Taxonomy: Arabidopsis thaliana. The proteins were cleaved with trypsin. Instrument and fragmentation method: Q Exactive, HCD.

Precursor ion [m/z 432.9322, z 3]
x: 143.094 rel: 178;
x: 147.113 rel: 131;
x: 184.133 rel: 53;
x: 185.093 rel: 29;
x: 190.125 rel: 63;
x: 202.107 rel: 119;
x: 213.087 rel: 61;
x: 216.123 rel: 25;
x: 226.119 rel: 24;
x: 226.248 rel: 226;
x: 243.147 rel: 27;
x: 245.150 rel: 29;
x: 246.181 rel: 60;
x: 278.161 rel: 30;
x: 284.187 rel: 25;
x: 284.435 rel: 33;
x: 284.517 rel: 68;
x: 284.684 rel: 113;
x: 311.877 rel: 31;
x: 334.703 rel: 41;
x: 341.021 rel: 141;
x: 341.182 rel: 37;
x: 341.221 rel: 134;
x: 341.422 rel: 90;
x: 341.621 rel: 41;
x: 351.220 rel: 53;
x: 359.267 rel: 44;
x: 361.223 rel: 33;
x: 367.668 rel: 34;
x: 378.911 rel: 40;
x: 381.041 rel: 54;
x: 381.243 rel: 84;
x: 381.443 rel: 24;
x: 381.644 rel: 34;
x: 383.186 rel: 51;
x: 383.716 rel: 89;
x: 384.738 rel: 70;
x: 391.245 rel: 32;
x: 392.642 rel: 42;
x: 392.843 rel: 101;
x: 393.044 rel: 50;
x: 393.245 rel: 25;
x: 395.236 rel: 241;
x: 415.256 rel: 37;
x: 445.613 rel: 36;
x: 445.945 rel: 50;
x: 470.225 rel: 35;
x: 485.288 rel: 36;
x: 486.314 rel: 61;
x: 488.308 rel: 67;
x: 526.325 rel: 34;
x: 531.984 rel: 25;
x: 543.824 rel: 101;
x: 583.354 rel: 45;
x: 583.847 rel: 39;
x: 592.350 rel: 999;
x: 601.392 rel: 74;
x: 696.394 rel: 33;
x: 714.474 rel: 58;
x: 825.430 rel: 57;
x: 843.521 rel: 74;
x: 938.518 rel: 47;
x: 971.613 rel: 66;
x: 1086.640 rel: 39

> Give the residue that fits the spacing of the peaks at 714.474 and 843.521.
Gap 129.047: glutamate (E), residue mass 129.043.

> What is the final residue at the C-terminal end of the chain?
K = lysine.

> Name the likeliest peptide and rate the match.
IPDKEILEIVK (high)

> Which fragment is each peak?
y1 = 147.113 | y2 = 246.181 | int. PDK = 341.182 | y3 = 359.267 | y10 3+ = 395.236 | int. PDKE = 470.225 | y8 2+ = 486.314 | y4 = 488.308 | y9 2+ = 543.824 | y10 2+ = 592.350 | y5 = 601.392 | b6 = 696.394 | y6 = 714.474 | y7 = 843.521 | b8 = 938.518 | y8 = 971.613 | y9 = 1086.640